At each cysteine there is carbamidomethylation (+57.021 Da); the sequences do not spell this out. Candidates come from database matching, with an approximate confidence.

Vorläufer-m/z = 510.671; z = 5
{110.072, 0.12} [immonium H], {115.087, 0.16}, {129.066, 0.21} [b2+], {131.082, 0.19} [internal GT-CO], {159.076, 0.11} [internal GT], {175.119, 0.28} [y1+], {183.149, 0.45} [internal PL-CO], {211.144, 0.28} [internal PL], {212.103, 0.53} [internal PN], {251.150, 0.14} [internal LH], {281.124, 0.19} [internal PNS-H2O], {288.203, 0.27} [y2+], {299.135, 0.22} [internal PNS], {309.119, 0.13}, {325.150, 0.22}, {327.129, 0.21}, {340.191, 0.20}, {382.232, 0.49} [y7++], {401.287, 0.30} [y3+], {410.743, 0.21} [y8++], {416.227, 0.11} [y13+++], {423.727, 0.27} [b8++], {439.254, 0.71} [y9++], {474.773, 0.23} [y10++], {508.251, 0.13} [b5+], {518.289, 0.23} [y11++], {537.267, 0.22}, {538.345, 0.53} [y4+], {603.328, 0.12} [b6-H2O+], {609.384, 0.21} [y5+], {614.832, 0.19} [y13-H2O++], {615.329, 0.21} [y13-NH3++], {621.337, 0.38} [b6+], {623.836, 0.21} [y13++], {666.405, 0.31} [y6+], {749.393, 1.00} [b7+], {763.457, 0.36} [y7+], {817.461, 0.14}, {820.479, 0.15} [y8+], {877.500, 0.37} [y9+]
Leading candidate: GAELHLQPLEGGTPNSAGGPGAHILR (almost certain, 99%)
Molecular formula: C110H177N35O35
Intensity explained: 88%
Cleavages seen: 17 of 25
Protein match: A disintegrin and metalloproteinase with thrombospondin motifs 4 (ADAMTS4, O75173)
Organism: Homo sapiens
Observed mass: 2548.319 Da

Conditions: Derived from Homo sapiens. Protease for the digest: trypsin. Dissociation method: HCD.